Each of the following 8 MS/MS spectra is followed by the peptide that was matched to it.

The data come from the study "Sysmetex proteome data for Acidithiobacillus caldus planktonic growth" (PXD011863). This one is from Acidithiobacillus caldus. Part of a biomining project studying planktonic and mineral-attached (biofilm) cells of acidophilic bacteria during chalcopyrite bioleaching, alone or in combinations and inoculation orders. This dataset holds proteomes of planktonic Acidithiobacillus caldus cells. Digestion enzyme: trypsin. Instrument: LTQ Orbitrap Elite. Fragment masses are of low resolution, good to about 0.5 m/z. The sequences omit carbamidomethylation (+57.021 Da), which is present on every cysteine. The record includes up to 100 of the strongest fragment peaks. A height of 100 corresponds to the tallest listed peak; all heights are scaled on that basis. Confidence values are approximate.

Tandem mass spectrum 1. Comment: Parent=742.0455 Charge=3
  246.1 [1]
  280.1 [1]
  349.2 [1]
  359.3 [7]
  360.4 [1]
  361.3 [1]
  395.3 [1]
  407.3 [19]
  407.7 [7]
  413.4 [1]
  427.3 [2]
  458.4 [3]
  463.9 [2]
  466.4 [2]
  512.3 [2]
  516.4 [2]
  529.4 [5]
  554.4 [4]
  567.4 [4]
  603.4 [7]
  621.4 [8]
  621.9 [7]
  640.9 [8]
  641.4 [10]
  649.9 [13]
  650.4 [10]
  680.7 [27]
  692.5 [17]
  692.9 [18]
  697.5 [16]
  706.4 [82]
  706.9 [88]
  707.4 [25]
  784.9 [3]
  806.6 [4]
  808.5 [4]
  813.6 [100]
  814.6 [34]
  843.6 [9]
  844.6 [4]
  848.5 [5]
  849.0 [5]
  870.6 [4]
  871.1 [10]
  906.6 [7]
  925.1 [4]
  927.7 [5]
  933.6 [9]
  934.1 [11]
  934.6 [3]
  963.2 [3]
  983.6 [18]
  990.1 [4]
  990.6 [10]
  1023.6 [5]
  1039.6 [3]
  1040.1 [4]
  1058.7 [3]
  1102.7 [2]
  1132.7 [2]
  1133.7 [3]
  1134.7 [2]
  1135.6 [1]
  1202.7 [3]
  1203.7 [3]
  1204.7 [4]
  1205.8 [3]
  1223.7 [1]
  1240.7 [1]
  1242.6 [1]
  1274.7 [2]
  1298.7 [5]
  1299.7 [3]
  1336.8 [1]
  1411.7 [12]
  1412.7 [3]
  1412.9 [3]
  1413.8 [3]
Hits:
1. SVLHPMGWDAFGLPAENAALK [good]
Intensity explained: 46% | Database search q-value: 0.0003 | Stretches of unproven order: S1-L3, H4-D9, A10-F11, P14-L20
Ions assigned: {"407.3": "y8 2+", "512.3": "b9 2+", "621.4": "b11 2+", "640.9": "b12-H2O 2+", "649.9": "b12 2+ or y13-H2O 2+", "697.5": "b13-H2O 2+", "706.4": "b13 2+", "813.6": "y8", "814.6": "y8 iso1", "963.2": "y18 2+", "983.6": "y10", "1023.6": "b9", "1039.6": "b20 2+", "1298.7": "b12", "1299.7": "b12 iso1", "1411.7": "b13", "1412.7": "b13 iso1"}

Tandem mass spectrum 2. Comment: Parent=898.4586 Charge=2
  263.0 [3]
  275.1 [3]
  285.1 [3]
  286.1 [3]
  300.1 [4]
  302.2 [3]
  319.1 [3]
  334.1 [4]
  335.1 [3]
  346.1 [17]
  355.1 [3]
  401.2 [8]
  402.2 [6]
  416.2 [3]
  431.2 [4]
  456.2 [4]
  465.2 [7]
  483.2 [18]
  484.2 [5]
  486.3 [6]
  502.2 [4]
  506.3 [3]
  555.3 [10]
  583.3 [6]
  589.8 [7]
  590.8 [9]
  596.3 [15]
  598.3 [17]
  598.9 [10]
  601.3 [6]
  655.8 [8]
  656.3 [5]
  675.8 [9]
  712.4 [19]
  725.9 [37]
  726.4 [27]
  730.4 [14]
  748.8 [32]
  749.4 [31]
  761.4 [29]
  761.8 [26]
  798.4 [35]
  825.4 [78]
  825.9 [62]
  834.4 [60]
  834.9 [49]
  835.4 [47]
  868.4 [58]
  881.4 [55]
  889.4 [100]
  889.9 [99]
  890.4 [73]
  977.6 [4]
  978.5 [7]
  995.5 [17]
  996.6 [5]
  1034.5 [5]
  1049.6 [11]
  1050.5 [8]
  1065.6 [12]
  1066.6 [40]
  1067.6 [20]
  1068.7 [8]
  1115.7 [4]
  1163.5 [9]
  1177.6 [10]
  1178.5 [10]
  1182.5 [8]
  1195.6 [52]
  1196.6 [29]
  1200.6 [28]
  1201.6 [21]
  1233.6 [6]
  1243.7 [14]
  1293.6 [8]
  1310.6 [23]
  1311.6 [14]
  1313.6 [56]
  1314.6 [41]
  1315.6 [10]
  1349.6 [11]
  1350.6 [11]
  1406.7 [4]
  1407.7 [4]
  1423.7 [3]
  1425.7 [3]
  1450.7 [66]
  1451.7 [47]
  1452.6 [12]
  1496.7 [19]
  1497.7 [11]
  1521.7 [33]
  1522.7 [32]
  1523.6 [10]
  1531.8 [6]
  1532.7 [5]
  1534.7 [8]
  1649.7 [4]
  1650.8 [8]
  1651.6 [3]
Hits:
1. SLVWDEAENRLHAQK [firm]
Intensity explained: 55% | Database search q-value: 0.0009 | Stretches of unproven order: S1-L2, E8-R10
Ions assigned: {"275.1": "y2", "300.1": "b3", "346.1": "y3", "465.2": "y4-H2O", "483.2": "y4", "484.2": "y4 iso1", "486.3": "b4", "583.3": "b5-H2O", "596.3": "y5", "598.3": "y10 2+", "601.3": "b5", "655.8": "y11 2+", "712.4": "b6-H2O", "725.9": "b12 2+", "730.4": "b6", "748.8": "y12 2+", "761.4": "b13 2+", "798.4": "y13 2+", "825.4": "b14 2+", "889.4": "parent-H2O 2+", "977.6": "y8-H2O", "978.5": "y8-NH3", "995.5": "y8", "996.6": "y8 iso1", "1049.6": "y9-NH3", "1050.5": "y9-NH3 iso1", "1066.6": "y9", "1067.6": "y9 iso1", "1177.6": "y10-H2O", "1182.5": "b10-H2O", "1195.6": "y10", "1196.6": "y10 iso1", "1200.6": "b10", "1201.6": "b10 iso1", "1293.6": "y11-NH3", "1310.6": "y11", "1311.6": "y11 iso1", "1313.6": "b11", "1314.6": "b11 iso1", "1450.7": "b12", "1451.7": "b12 iso1", "1496.7": "y12", "1497.7": "y12 iso1", "1521.7": "b13", "1522.7": "b13 iso1", "1649.7": "b14"}

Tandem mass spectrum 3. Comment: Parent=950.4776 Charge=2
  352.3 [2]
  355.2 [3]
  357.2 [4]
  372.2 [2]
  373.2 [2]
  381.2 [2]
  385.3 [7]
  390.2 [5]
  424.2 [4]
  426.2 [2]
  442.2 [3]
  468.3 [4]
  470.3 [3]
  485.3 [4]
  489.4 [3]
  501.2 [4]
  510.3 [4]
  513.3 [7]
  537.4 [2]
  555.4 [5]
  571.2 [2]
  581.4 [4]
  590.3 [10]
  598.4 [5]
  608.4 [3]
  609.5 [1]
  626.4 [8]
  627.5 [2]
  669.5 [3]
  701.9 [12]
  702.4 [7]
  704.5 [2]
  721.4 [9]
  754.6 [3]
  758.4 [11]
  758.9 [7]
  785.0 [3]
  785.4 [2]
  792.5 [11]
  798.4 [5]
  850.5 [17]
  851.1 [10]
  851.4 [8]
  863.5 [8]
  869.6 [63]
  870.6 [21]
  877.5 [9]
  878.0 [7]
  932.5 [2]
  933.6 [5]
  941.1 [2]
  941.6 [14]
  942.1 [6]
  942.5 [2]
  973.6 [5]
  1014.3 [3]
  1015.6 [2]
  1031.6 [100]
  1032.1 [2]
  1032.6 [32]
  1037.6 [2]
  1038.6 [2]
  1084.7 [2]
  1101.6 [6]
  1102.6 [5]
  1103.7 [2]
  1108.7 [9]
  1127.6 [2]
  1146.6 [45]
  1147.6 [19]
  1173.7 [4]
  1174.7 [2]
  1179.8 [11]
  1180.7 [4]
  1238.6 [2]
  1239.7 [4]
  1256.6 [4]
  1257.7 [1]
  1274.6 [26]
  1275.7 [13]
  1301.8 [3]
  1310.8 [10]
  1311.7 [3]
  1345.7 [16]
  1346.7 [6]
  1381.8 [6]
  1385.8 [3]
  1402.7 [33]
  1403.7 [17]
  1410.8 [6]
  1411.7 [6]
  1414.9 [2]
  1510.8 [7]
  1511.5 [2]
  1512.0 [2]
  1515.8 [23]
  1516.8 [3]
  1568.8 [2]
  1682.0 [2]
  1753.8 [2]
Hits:
1. AEAILGAKDPAAAMAENEK [firm]
Intensity explained: 73% | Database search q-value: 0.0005 | Stretches of unproven order: A1-E2, A3-I4, P10-A11, N17-E18
Ions assigned: {"357.2": "a4", "385.3": "b4", "390.2": "y3", "470.3": "a5", "501.2": "y4-H2O", "537.4": "b6-H2O", "555.4": "b6", "590.3": "y5", "598.4": "a7", "608.4": "b7-H2O", "609.5": "b7-H2O iso1", "626.4": "b7", "627.5": "b7 iso1", "701.9": "y14 2+", "721.4": "y6", "754.6": "b8", "758.4": "y15 2+", "792.5": "y7", "850.5": "y17 2+", "863.5": "y8", "869.6": "b9", "870.6": "b9 iso1", "877.5": "b18 2+", "941.6": "parent-H2O 2+", "1031.6": "y10", "1037.6": "b11", "1108.7": "b12", "1146.6": "y11", "1147.6": "y11 iso1", "1179.8": "b13", "1180.7": "b13 iso1", "1256.6": "y12-H2O", "1274.6": "y12", "1275.7": "y12 iso1", "1310.8": "b14", "1311.7": "b14 iso1", "1345.7": "y13", "1346.7": "y13 iso1", "1381.8": "b15", "1402.7": "y14", "1403.7": "y14 iso1", "1510.8": "b16", "1515.8": "y15", "1516.8": "y15 iso1", "1682.0": "y17-H2O", "1753.8": "b18"}

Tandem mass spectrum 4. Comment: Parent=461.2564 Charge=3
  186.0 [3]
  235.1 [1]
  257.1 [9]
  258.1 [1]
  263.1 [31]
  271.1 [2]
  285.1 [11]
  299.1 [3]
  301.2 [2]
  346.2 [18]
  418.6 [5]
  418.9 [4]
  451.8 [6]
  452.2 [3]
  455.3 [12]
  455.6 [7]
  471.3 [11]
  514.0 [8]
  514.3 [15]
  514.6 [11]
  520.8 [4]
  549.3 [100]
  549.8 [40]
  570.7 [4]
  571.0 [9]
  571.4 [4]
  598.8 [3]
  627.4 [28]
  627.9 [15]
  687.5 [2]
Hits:
1. GAGVGVPLDRDLGR [good]
Intensity explained: 49% | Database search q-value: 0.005 | Stretches of unproven order: G1-A2, P7-R14
Ions assigned: {"186.0": "b3", "257.1": "a4", "285.1": "b4", "455.3": "parent-H2O 3+", "471.3": "y8 2+", "520.8": "y9 2+", "549.3": "y10 2+", "598.8": "y11 2+", "627.4": "y12 2+"}

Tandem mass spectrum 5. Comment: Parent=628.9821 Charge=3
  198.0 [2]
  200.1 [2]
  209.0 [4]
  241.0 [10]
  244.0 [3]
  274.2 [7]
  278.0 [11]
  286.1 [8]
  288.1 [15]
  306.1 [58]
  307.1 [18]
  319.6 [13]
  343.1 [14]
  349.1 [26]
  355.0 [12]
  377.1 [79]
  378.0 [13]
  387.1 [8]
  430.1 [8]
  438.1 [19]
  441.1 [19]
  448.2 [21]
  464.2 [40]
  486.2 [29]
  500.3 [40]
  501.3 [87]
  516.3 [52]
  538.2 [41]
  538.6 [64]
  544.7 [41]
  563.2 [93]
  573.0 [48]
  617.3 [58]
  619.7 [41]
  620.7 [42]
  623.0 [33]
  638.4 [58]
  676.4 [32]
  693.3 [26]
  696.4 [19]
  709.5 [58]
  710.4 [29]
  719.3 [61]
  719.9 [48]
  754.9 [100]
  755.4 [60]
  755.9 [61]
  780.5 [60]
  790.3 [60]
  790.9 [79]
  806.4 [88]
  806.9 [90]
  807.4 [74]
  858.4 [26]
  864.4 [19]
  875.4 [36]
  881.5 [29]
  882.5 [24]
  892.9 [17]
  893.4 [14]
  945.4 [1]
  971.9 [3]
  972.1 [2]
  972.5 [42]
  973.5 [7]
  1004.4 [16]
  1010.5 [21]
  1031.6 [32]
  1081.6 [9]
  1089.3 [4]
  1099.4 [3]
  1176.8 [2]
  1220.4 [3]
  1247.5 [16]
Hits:
1. [-17.0265]-QGHAADLQAETAAHNIVR [firm]
Intensity explained: 53% | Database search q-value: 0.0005 | Stretches of unproven order: Q1-G2, V17-R18
Ions assigned: {"274.2": "y2", "288.1": "b3-H2O", "306.1": "b3", "377.1": "b4", "378.0": "b4 iso1", "430.1": "b5-H2O", "438.1": "b9 2+", "448.2": "b5", "500.3": "b15 3+", "501.3": "y4", "538.2": "b16 3+", "563.2": "b6", "573.0": "y16 3+", "623.0": "parent-H2O 3+", "638.4": "y5", "676.4": "b7", "693.3": "b14 2+", "709.5": "y6", "710.4": "y6 iso1", "719.3": "y13 2+", "754.9": "y14 2+", "780.5": "y7", "790.9": "y15 2+", "806.9": "b16 2+", "875.4": "b9", "881.5": "y8", "1004.4": "b10", "1010.5": "y9", "1081.6": "y10", "1247.5": "b13"}

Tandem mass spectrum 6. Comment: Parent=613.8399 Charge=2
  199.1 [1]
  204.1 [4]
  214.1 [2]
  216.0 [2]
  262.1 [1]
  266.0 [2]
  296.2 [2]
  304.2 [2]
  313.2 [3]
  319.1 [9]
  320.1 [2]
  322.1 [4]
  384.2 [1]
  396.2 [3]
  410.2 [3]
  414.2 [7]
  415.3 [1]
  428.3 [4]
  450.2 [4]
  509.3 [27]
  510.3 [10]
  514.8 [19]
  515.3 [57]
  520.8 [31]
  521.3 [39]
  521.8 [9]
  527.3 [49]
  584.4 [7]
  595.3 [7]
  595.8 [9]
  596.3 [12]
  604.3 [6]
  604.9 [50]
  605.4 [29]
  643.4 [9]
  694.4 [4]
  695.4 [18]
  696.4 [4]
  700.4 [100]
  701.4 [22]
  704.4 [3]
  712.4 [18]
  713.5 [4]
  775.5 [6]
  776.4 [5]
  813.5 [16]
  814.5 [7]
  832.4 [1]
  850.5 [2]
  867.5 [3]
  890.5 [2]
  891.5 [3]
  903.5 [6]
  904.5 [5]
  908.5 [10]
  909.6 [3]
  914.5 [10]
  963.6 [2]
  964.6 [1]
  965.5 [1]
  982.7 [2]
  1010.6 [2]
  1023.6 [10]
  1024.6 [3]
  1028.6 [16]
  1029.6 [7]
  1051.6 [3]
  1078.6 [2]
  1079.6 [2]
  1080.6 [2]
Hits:
1. VVNTLGQPVDGK [firm]
Intensity explained: 69% | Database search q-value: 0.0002 | Stretches of unproven order: P8-V9
Ions assigned: {"204.1": "y2", "296.2": "b3-NH3", "313.2": "b3", "319.1": "y3", "396.2": "b4-H2O", "414.2": "b4", "415.3": "b4 iso1", "509.3": "b5-H2O", "514.8": "y10 2+", "515.3": "y5", "527.3": "b5", "584.4": "b6", "604.9": "parent-H2O 2+", "643.4": "y6", "694.4": "b7-H2O", "695.4": "b7-NH3", "696.4": "b7-NH3 iso1", "700.4": "y7", "701.4": "y7 iso1", "712.4": "b7", "713.5": "b7 iso1", "813.5": "y8", "814.5": "y8 iso1", "890.5": "b9-H2O", "891.5": "b9-NH3", "908.5": "b9", "909.6": "b9 iso1", "914.5": "y9", "1010.6": "y10-H2O", "1023.6": "b10", "1024.6": "b10 iso1", "1028.6": "y10", "1029.6": "y10 iso1", "1080.6": "b11"}

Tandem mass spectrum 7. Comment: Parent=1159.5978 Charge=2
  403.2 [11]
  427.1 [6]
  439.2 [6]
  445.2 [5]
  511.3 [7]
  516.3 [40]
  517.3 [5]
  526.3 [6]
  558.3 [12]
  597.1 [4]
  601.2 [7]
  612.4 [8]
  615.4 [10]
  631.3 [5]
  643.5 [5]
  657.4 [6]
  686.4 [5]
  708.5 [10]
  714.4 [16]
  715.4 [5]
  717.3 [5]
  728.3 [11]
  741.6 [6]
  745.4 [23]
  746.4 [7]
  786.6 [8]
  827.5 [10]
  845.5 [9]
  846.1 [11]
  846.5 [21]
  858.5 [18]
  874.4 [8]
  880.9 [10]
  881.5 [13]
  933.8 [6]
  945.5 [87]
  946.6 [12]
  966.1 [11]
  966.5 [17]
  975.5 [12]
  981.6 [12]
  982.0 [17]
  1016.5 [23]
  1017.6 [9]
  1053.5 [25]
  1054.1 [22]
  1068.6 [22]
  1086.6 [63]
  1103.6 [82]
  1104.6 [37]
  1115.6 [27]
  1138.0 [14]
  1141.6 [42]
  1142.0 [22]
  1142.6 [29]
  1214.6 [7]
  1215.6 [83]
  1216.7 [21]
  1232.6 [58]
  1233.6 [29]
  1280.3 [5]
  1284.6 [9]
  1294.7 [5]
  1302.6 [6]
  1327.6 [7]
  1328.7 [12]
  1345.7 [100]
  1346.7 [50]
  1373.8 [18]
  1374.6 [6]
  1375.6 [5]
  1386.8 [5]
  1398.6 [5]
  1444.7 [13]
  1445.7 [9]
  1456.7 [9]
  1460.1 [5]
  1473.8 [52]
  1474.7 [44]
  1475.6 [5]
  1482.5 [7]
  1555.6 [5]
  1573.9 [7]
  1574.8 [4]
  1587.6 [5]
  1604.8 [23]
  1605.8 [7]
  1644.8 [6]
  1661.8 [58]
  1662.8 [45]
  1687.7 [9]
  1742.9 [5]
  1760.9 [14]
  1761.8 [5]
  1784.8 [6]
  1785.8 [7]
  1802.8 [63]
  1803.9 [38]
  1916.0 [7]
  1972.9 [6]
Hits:
1. VISEEVGMKLESASLNDLGQAK [firm]
Intensity explained: 75% | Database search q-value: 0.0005 | Stretches of unproven order: V1-I2, S3-E5, Q20-K22
Ions assigned: {"403.2": "y4", "516.3": "y5", "517.3": "y5 iso1", "558.3": "b5", "631.3": "y6", "657.4": "b6", "686.4": "a7", "714.4": "b7", "715.4": "b7 iso1", "728.3": "y7-NH3", "745.4": "y7", "746.4": "y7 iso1", "827.5": "b8-H2O", "845.5": "b8", "858.5": "y8", "880.9": "y17 2+", "945.5": "y9", "946.6": "y9 iso1", "1016.5": "y10", "1017.6": "y10 iso1", "1053.5": "y20 2+", "1068.6": "b10-H2O", "1086.6": "b10", "1103.6": "y11", "1104.6": "y11 iso1", "1214.6": "y12-H2O", "1215.6": "b11", "1216.7": "b11 iso1", "1232.6": "y12", "1233.6": "y12 iso1", "1284.6": "b12-H2O", "1302.6": "b12", "1327.6": "y13-H2O", "1328.7": "y13-NH3", "1345.7": "y13", "1346.7": "y13 iso1", "1373.8": "b13", "1374.6": "b13 iso1", "1456.7": "y14-NH3", "1473.8": "y14", "1474.7": "y14 iso1", "1573.9": "b15", "1574.8": "b15 iso1", "1604.8": "y15", "1605.8": "y15 iso1", "1644.8": "y16-NH3", "1661.8": "y16", "1662.8": "y16 iso1", "1687.7": "b16", "1742.9": "y17-H2O", "1760.9": "y17", "1761.8": "y17 iso1", "1784.8": "b17-H2O", "1802.8": "b17", "1803.9": "b17 iso1", "1916.0": "b18", "1972.9": "b19"}

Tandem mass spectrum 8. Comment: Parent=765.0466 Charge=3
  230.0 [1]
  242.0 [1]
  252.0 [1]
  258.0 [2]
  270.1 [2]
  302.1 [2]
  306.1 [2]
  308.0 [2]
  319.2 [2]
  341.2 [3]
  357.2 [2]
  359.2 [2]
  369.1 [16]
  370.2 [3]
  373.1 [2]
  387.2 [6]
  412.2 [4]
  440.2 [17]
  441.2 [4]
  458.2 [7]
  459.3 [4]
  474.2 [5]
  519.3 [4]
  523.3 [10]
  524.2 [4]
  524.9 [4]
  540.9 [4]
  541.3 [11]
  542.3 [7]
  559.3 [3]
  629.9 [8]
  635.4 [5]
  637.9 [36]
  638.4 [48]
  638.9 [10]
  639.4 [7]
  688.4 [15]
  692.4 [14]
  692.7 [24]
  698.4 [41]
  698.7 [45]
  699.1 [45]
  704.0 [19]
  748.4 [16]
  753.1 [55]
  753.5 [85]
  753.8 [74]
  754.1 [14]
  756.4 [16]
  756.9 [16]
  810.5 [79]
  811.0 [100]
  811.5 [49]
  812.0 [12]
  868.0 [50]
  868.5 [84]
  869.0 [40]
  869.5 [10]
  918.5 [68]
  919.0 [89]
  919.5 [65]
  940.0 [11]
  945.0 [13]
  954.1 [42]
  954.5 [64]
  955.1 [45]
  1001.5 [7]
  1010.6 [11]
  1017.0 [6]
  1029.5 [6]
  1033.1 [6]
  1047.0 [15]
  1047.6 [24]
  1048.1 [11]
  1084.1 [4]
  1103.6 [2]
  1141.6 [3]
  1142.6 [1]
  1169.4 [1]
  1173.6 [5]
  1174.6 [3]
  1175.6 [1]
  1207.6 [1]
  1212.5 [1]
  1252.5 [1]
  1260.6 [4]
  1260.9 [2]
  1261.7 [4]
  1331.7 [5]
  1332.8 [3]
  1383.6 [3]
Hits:
1. EAWATDPFTPELRDGVLYGR [good]
Intensity explained: 26% | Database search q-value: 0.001 | Stretches of unproven order: E1-A2, P7-F8, P10-E11, L12-R20
Ions assigned: {"369.1": "b3-H2O", "370.2": "b3-H2O iso1", "387.2": "b3", "440.2": "b4-H2O", "441.2": "b4-H2O iso1", "458.2": "b4", "524.9": "y9 2+", "541.3": "b5-H2O", "559.3": "b5", "637.9": "y11 2+", "688.4": "y12 2+", "698.7": "y18 3+", "810.5": "y14 2+", "868.0": "y15 2+", "918.5": "y16 2+ or b8", "945.0": "y17-H2O 2+", "954.1": "y17 2+", "1001.5": "b9-H2O", "1047.0": "y18 2+"}